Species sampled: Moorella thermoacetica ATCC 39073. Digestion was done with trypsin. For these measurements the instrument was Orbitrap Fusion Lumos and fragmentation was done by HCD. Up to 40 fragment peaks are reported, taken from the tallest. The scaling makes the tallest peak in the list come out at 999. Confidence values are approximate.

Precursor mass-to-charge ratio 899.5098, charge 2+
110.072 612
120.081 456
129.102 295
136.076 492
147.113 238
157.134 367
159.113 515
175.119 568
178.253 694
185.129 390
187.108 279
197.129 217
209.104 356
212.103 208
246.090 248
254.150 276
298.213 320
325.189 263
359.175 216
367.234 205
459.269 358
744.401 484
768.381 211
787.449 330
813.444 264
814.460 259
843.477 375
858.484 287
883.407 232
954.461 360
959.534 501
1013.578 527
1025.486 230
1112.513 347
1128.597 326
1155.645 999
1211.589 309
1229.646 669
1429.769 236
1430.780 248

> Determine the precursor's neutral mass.
1797.005 Da. Working: subtract the proton mass 1.00728 from the m/z, then multiply by 2.

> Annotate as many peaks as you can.
175.119	y1 +R
459.269	y4 +QVG
744.401	y7 +AVD
843.477	y8 +V
1013.578	y10 +GL
1128.597	y11 +D
1229.646	y12 +T
1429.769	y14 +SI
185.129	b2 +AI
298.213	b3 +L
157.134	a2
1430.780	y14 M+1

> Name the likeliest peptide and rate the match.
AILASITDGLVAVDQVGR
Conf.: 99%

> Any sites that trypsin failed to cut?
There are none.

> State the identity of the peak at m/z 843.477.
Identity of m/z 843.477: y8 - the last 8 residues (VAVDQVGR), charge 1+.